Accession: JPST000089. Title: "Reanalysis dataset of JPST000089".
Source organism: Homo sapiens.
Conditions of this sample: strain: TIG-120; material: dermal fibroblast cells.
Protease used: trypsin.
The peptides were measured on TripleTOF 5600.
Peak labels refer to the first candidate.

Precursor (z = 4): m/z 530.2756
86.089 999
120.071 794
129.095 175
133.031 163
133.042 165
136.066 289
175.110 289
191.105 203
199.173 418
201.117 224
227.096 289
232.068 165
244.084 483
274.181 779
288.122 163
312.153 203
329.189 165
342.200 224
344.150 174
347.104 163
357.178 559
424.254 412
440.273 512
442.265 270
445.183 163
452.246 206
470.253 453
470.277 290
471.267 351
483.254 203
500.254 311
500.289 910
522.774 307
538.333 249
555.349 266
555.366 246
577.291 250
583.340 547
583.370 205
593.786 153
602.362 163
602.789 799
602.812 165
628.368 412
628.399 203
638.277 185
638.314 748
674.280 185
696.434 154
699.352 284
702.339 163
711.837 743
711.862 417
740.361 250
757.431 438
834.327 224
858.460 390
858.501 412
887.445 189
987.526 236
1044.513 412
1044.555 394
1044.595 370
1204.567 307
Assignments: 500.289 -> y4; 628.368 -> y5; 757.431 -> y6; 858.460 -> y7; 987.526 -> y8; 1044.513 -> y9; 522.774 -> y9^2; 1204.567 -> y10; 602.789 -> y10^2; 638.314 -> y11^2; 711.837 -> y12^2; 470.253 -> b5; 583.340 -> b6; 696.434 -> b7; 483.254 -> y4-17; 593.786 -> y10-18^2; 452.246 -> b5-18; 442.265 -> a5; 555.349 -> a6; 288.122 -> int(GET); 347.104 -> int(C(cam)GE); 357.178 -> int(LGAD)
Hits:
1. ILGADLIFAC(cam)GETEKPEVR 0.99
PTMs: carbamidomethylation on C10
Chemical formula: C93H152N24O30S
Calculated mass: 2117.0827 Da
Mass error: -4.4 ppm
Backbone bonds with an ion: 11 of 18
Source protein: Microtubule-actin cross-linking factor 1, isoforms 6/7 (MACF1, O94854)
Protein's organism: Homo sapiens
Precursor neutral mass: 2117.073 Da
Residues the ladder does not order: I1-D5, P16-R19